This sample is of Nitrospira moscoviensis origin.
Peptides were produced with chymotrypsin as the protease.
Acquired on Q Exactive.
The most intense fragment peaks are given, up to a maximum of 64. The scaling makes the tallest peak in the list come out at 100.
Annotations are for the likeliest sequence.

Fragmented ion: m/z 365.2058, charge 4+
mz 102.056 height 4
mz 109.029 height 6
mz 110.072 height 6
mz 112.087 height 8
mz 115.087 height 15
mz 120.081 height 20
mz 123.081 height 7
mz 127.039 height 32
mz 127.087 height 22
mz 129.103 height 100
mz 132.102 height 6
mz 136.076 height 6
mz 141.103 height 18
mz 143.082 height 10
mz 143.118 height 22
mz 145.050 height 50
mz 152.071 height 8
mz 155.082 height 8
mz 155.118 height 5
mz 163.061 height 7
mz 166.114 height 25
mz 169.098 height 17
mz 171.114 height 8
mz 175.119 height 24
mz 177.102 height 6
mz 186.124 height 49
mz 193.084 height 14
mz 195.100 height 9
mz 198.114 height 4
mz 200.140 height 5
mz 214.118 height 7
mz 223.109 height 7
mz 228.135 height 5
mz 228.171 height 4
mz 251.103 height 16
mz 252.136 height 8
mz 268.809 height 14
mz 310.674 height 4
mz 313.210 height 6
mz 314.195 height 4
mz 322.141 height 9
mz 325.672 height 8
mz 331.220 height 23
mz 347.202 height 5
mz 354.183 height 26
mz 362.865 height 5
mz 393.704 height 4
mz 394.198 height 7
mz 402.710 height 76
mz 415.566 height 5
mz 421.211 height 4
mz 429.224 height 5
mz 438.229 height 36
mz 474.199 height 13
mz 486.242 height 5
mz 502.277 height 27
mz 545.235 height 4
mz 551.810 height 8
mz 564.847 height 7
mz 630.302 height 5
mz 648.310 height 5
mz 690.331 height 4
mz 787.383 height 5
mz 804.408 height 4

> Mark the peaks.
[(175.119, "y1 +R"), (331.220, "y2 +R"), (166.114, "y2^2"), (252.136, "y4^2 +GD"), (325.672, "y5^2 +F"), (354.183, "y6^2 +G"), (804.408, "y7 +P"), (402.710, "y7^2"), (268.809, "y7^3"), (438.229, "y8^2 +A"), (502.277, "y9^2 +K"), (551.810, "y10^2 +V"), (415.566, "y12^3 +AA"), (214.118, "b2 +NV"), (313.210, "y2-H2O"), (314.195, "y2-NH3"), (429.224, "y3-NH3"), (486.242, "y4-NH3"), (690.331, "y6-NH3"), (787.383, "y7-NH3"), (393.704, "y7-H2O^2"), (394.198, "y7-NH3^2"), (186.124, "a2"), (115.087, "internal-AA-CO"), (127.087, "internal-PG-CO"), (141.103, "internal-AP-CO"), (143.082, "internal-AA"), (143.118, "internal-VA-CO"), (155.082, "internal-PG"), (169.098, "internal-AP"), (171.114, "internal-VA"), (200.140, "internal-KA"), (228.171, "internal-VK"), (474.199, "internal-PGFGD"), (630.302, "internal-PGFGDR"), (112.087, "imm R-NH3"), (120.081, "imm F")]

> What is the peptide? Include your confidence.
NVAAVKAPGFGDRR
Estimated probability: 0.99
Also possible: -

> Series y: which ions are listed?
y1, y2, y4, y5, y6, y7, y8, y9, y10 and y12.

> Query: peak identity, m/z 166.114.
m/z 166.114 corresponds to y2^2, i.e. the last 2 residues (RR), charge 2+.

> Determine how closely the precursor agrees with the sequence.
The m/z should be 365.2048 in theory, so the error is +2.9 ppm.